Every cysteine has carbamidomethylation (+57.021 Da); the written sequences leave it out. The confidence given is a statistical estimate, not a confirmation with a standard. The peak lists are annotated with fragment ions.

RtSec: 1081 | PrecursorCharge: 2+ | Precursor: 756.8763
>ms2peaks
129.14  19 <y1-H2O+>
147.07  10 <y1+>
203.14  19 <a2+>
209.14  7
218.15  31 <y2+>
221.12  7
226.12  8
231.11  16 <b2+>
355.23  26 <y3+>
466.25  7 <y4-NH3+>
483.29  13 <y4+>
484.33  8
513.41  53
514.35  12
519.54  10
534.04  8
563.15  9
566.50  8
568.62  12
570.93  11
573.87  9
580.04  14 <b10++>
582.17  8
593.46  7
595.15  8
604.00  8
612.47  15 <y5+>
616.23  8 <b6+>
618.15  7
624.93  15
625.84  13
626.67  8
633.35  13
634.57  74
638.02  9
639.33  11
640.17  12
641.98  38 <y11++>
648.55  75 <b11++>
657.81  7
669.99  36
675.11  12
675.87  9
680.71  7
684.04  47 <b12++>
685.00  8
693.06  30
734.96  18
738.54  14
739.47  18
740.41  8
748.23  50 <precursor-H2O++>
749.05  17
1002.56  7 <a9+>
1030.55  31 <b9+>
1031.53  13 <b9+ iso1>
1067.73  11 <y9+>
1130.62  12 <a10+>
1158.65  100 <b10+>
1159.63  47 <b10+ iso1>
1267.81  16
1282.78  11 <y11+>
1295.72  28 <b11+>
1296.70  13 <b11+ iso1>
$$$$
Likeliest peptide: TENTGIREEQHAK
Conf.: 99%
Other contenders: none found
Chemical formula: C61H101N21O24
Precursor error: +3.4 ppm
Matched intensity: 54%
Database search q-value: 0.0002
Source protein: Flagellar attachment zone protein 1 conserved domain-containing protein (Tb07.28B13.760, Q57WE8)
Protein positions: 2753-2765
Protein's organism: Trypanosoma brucei
Measured neutral mass: 1511.738 Da

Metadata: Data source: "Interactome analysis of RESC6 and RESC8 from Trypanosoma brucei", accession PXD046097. The sample was prepared from Trypanosoma brucei. Recorded for this sample: strain: procyclic form 29-13; material: mitochondrial extract; extract: streptavidin pulldown of biotinylated proteins; genotype: RESC8-TurboID, RESC14 RNAi. Cleavage enzyme: trypsin. Acquired on Orbitrap Fusion Lumos with HCD. The fragment scans are low resolution (about ±0.5 m/z).